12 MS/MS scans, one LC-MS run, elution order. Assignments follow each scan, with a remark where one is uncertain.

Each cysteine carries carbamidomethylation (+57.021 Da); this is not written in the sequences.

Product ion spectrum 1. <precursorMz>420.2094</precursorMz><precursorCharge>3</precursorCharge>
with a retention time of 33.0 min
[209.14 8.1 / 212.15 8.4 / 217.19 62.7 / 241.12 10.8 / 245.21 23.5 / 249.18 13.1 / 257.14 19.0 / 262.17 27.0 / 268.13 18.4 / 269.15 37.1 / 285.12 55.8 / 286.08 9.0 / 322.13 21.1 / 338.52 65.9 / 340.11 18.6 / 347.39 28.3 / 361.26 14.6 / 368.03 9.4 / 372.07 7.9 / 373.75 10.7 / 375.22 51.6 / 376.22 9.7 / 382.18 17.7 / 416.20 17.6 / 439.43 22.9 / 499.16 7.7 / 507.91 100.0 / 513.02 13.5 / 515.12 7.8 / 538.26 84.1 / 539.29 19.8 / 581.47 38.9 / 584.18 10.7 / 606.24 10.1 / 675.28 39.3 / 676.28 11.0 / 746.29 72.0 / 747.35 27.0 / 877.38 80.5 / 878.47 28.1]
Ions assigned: y2 +SR = 262.17; y3 +I = 375.22; y4 +Y = 538.26; y5 +H = 675.28; y5(2+) = 338.52; y6 +A = 746.29; y6(2+) = 373.75; y7 +M = 877.38; y7(2+) = 439.43; y8(2+) +H = 507.91; y9(2+) +F = 581.47; b3 +PFH = 382.18; b4(2+) +M = 257.14; b5 +A = 584.18; b6(2+) +H = 361.26; b6(3+) = 241.12; a2 = 217.19; y3 isotope = 376.22; y4 isotope = 539.29; y5 isotope = 676.28; y6 isotope = 747.35; y7 isotope = 878.47
Best hit: PFHMAHYISR 0.99

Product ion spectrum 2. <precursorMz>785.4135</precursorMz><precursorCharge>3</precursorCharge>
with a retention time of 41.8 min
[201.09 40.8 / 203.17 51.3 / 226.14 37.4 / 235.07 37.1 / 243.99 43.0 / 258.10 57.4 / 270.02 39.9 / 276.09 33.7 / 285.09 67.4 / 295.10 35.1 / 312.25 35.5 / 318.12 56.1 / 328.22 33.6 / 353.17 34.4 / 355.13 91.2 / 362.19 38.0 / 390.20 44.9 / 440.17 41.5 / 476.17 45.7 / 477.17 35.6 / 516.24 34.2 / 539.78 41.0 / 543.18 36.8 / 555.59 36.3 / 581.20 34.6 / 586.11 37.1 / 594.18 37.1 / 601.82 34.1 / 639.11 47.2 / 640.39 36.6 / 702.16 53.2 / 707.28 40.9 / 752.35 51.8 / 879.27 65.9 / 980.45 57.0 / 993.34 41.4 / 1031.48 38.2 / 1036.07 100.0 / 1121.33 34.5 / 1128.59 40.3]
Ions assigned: y2 +EK = 276.09; y4 +SI = 476.17; y6 +LY = 752.35; y20(2+) = 1121.33; b3 +LGN = 285.09; b10 = 1031.48; b10(2+) = 516.24
Best hit: LGNPTYVATNKN[Deamidated]NTILYSIEK 0.35 or LGNPTYVATNKNN[Deamidated]TILYSIEK 0.30 or LGNPTYVATN[Deamidated]KNNTILYSIEK 0.15
The site of the modification is ambiguous.

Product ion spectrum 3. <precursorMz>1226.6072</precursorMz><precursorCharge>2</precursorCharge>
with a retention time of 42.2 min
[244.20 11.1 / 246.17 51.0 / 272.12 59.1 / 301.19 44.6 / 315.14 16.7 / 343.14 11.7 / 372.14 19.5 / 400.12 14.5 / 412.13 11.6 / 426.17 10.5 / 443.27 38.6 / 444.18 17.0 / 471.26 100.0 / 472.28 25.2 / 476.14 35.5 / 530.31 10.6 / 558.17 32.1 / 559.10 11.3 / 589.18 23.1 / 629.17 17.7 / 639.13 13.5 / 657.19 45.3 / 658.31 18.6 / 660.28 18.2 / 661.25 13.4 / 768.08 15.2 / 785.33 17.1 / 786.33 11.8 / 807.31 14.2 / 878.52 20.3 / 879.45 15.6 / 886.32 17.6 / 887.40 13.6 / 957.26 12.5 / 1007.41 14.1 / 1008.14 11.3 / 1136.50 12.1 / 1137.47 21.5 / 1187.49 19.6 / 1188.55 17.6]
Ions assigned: y2 +AR = 246.17; y4 +TE = 476.14; y5 +L = 589.18; y6 +A = 660.28; y7 +F = 807.31; y8 +A = 878.52; y9 +E = 1007.41; y10 +E = 1136.50; b3 +KGD = 301.19; b4 +A = 372.14; b5 +V = 471.26; b6 +S = 558.17; b7 +V = 657.19; b8 +Q = 785.33; b9 +T = 886.32; b10 +A = 957.26; b7-18 = 639.13; a5 = 443.27; a6 = 530.31; a7 = 629.17; b5 isotope = 472.28; b6 isotope = 559.10; b7 isotope = 658.31
Best hit: KGDAVSVQTAQTEEEAFALTEAR selected as M+1 0.99

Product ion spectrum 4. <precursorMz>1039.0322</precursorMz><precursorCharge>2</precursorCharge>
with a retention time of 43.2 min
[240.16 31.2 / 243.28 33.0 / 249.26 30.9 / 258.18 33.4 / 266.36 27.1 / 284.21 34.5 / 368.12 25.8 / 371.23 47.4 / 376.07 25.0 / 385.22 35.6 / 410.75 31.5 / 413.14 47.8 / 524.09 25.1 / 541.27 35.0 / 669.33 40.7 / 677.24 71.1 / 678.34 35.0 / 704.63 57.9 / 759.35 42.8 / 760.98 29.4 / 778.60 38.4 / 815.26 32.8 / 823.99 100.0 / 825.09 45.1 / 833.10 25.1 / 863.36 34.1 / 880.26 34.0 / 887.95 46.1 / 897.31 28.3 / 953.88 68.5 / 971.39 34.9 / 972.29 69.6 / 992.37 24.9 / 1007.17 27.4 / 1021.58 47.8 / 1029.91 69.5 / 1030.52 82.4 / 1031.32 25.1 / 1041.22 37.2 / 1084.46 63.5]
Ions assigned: y6 = 677.24; y8 +FF = 971.39; y9 +L = 1084.46; y15(2+) = 897.31; y16(2+) +I = 953.88; b3 +GII = 284.21; b4 +E = 413.14; b5 +Q = 541.27; b6 +Q = 669.33; b8 +HG = 863.36; b9 +E = 992.37; b5-17 = 524.09; y6 isotope = 678.34
Best hit: GIIEQQHGELFFTNSSIR selected as M+1 0.98

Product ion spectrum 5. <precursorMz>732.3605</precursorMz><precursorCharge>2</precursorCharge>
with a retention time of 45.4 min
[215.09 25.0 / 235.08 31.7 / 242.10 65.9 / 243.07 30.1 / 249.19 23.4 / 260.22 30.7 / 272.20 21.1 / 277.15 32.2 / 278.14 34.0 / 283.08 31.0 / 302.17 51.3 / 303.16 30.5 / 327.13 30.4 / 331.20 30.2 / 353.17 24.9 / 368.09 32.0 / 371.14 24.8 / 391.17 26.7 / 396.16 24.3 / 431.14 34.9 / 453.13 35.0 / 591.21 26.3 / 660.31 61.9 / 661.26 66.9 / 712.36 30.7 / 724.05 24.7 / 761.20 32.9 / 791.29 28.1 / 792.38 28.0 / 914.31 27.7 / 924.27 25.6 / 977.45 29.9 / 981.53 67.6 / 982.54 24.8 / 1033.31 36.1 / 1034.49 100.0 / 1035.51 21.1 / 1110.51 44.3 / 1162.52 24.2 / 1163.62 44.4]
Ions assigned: y5 = 660.31; y6 +M = 791.29; y6(2+) = 396.16; y9 +GGQ = 1033.31; y10 +E = 1162.52; b3 +PGF = 302.17; b4 +E = 431.14
Best hit: PGFEGGQMPLFQR 0.70

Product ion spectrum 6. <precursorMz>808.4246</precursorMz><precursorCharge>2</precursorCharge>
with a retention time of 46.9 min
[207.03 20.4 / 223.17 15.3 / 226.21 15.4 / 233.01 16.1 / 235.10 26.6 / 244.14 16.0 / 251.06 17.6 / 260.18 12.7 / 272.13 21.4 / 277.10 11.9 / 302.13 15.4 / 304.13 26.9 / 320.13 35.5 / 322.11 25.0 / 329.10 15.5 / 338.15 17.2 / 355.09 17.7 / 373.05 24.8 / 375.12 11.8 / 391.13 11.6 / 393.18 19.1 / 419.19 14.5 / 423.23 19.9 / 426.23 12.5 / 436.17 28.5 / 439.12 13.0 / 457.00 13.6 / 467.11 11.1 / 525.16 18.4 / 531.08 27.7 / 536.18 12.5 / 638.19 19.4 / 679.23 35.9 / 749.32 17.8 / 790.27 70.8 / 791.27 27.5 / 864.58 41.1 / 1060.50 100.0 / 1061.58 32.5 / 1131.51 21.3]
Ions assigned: y2 +IK = 260.18; y3 +Y = 423.23; y4 +I = 536.18; y6 +NV = 749.32; y7 +N[Deamidated] = 864.58; y9 +PV = 1060.50; y9(2+) = 531.08; y10 +A = 1131.51; b2 +YS = 251.06; b3 +S = 338.15; b2-18 = 233.01; b3-18 = 320.13; b4-18 = 467.11; a2 = 223.17; y9 isotope = 1061.58
Best hit: YSSFAPVN[Deamidated]NVIYIK 0.90 or YSSFAPVNN[Deamidated]VIYIK 0.10
The site of the modification is ambiguous.

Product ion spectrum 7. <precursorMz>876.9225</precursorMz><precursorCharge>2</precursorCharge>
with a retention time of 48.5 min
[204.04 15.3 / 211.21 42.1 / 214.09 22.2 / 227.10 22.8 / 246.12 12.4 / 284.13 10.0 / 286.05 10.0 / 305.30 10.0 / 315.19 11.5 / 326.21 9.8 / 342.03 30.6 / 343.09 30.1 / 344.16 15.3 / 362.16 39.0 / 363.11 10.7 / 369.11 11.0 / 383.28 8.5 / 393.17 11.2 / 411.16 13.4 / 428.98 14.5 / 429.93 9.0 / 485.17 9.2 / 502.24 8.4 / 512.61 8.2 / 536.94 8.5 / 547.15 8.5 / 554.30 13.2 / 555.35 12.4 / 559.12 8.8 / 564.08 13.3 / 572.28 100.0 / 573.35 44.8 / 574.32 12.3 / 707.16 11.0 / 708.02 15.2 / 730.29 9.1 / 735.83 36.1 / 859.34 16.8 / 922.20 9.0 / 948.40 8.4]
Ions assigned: y2 +GK = 204.04; y4 +GT = 362.16; y6 +PI = 572.28; b2 +PE = 227.10; b3 +D = 342.03; b4 +S = 428.98; b6 +YD = 707.16; y6-18 = 554.30; b4-18 = 411.16; a5 = 564.08; y4 isotope = 363.11; y6 isotope = 573.35
Best hit: PEDSYDVDFIPIGTGK 0.99

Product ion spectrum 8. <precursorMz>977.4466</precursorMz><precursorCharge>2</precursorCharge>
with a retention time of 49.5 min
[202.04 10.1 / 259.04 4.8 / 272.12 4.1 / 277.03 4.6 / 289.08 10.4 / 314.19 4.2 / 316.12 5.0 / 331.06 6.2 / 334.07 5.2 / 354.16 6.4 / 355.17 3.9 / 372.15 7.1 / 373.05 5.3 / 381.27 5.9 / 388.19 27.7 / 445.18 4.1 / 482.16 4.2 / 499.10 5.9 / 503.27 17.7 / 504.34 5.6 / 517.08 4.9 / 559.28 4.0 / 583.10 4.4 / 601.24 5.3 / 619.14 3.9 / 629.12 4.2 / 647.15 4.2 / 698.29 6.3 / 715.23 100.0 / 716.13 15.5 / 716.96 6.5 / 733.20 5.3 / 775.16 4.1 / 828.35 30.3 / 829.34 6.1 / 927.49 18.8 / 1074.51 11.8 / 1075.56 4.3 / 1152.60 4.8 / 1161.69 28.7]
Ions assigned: y3 +GGR = 289.08; y4 +V = 388.19; y5 +D = 503.27; y7 +PD = 715.23; y8 +I = 828.35; y9 +V = 927.49; y10 +F = 1074.51; y11 +S = 1161.69; b2 +SN = 202.04; b3 +E = 331.06; b5 +EG = 517.08; y3-17 = 272.12; y6-17 = 601.24; y7-17 = 698.29; b3-17 = 314.19; b5-18 = 499.10; b6-17 = 647.15; b7-18 = 775.16; y5 isotope = 504.34; y7 isotope = 716.13; y8 isotope = 829.34; y10 isotope = 1075.56
Best hit: SNEEGFESFVIPDDVGGR 0.99

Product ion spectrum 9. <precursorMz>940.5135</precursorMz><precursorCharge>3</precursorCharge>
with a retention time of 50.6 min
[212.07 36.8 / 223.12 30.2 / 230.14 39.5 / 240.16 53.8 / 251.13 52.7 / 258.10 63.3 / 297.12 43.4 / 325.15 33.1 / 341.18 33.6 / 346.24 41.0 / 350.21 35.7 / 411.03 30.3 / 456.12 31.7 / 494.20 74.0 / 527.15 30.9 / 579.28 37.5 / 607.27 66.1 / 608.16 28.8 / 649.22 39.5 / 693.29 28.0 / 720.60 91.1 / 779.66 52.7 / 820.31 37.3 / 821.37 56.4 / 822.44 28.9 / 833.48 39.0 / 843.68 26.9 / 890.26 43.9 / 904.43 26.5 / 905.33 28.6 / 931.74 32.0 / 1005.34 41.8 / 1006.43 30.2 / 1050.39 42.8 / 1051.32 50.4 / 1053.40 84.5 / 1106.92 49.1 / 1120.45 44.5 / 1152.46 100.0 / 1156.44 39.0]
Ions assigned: y5 = 649.22; y5(2+) = 325.15; y7 +QI = 890.26; y8 +D = 1005.34; y9 +D = 1120.45; y14(2+) = 779.66; y15(2+) +K = 843.68; y19(2+) = 1050.39; y20(2+) +I = 1106.92; b3 +SLG = 258.10; b5 +VH = 494.20; b6 +L = 607.27; b8 +IL = 833.48; b9 +A = 904.43; y12-18(2+) = 693.29; y25-18(3+) = 905.33; a3 = 230.14; b6 isotope = 608.16; y8 isotope = 1006.43
Best hit: SLGVHLILATQKPGGIIDDQIWSNSR selected as M+1 0.85

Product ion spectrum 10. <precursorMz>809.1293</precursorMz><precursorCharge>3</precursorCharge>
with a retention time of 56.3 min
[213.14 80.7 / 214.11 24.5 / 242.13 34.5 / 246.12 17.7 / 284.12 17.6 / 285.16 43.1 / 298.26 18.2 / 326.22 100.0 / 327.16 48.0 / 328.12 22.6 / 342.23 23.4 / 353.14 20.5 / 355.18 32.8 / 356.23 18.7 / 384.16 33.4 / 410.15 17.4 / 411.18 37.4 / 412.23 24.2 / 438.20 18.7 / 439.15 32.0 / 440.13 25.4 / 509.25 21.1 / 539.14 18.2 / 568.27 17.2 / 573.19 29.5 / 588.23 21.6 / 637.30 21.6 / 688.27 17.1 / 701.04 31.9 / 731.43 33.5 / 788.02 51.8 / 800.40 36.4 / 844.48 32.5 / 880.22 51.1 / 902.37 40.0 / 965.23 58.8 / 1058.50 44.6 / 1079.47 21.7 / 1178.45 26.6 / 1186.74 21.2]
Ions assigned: nothing assigned
Best hit: no confident match

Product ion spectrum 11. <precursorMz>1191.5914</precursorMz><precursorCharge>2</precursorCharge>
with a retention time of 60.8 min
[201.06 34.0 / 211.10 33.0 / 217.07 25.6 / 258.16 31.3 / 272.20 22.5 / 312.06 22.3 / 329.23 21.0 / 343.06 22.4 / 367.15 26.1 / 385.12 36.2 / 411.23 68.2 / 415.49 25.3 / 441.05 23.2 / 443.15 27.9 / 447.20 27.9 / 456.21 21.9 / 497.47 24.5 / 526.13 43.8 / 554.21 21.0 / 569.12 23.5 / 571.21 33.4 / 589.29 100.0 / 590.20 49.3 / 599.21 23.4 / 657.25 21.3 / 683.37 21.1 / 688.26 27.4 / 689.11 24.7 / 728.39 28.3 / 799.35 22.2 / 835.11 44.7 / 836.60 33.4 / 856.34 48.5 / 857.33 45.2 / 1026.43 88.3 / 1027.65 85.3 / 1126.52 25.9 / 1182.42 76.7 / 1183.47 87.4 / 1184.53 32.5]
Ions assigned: y4 = 526.13; y7 +AAM = 799.35; y8 +G = 856.34; y10 +GI = 1026.43; b4 = 447.20; y5 or b6 = 657.25; b7 or y6 = 728.39
Best hit: VMDTPLAESAIAGVGIGAAMYGMR selected as M+1 0.90

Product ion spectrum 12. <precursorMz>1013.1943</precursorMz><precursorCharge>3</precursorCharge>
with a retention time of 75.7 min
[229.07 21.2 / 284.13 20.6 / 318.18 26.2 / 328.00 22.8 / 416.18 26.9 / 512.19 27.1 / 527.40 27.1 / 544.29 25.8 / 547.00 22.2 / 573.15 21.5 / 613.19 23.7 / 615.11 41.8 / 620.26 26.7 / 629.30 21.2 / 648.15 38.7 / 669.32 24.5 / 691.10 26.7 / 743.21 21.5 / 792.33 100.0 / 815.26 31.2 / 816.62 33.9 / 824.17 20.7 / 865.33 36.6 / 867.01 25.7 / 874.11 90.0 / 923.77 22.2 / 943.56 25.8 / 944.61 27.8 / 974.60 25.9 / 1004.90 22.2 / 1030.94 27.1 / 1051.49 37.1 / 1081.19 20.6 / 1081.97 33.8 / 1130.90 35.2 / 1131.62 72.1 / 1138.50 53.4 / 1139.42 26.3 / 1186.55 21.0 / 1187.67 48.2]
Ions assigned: y4 = 416.18; y5 +Q = 544.29; y6 +A = 615.11; y8 +SL = 815.26; y9 +Q = 943.56; y14(2+) = 743.21; y15(2+) +P = 792.33; y22(2+) = 1186.55; b7 = 865.33
Best hit: SYIDWISDVLVYPGENELQSLAQGALR selected as M+1 0.20 or SYIDWISDVLVYPGENELQ[Deamidated]SLAQGALR 0.20 or SYIDWISDVLVYPGEN[Deamidated]ELQSLAQGALR 0.20
The 1 Da shift has two readings: isotope or deamidation.

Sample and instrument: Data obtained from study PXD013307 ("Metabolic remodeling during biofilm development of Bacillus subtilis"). Sample species: Bacillus subtilis subsp. subtilis NCIB 3610 = ATCC 6051 = DSM 10. Sample conditions: strain: NCIB 3610; material: pellicle biofilm cells; time: 28 h. Proteins were proteolysed with trypsin. These are HCD spectra. Fragment masses are of low resolution, good to about 0.5 m/z.